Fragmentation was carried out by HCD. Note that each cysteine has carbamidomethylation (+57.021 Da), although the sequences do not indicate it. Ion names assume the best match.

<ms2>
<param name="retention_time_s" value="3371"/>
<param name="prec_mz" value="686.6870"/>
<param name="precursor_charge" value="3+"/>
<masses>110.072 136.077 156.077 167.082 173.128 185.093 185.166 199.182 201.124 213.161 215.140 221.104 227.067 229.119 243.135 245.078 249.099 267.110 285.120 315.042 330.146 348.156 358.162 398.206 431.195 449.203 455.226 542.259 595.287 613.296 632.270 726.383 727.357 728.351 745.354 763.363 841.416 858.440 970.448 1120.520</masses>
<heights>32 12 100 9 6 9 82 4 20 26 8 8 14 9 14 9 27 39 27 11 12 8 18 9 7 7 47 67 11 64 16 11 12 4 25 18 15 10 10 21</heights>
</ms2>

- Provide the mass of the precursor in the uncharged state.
  Multiplying (m/z − 1.00728) by 3 gives a neutral mass of 2057.039 Da.

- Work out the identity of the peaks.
  - y1, 156.08
- y2, 285.12
- y3, 398.21
- y4, 455.23
- y5, 542.26
- y6, 613.30
- y7, 726.38
- y9, 970.45
- b2, 213.16
- y2-H2O, 267.11
- y6-H2O, 595.29
- a2, 185.17
- int. PS-H2O, 167.08
- int. SL-CO, 173.13
- int. PS, 185.09
- int. SL, 201.12
- int. LE-CO, 215.14
- int. ED-H2O, 227.07
- int. DL, 229.12
- int. LE, 243.14
- int. ED, 245.08
- int. PSY-H2O, 330.15
- int. PSY, 348.16
- int. LED, 358.16
- int. PSYT, 449.20
- imm H, 110.07
- imm Y, 136.08

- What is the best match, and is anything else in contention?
  LVPSYTGGSLLEDLASGLEH
Confidence: firm

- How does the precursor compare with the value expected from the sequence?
  That is an error of +3.6 ppm, since the calculated m/z is 686.6845.

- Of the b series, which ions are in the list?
  b2.

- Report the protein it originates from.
  Methyl-CpG-binding domain protein 3-like 1 (MBD3L1, Q8WWY6), residues 96 to 115.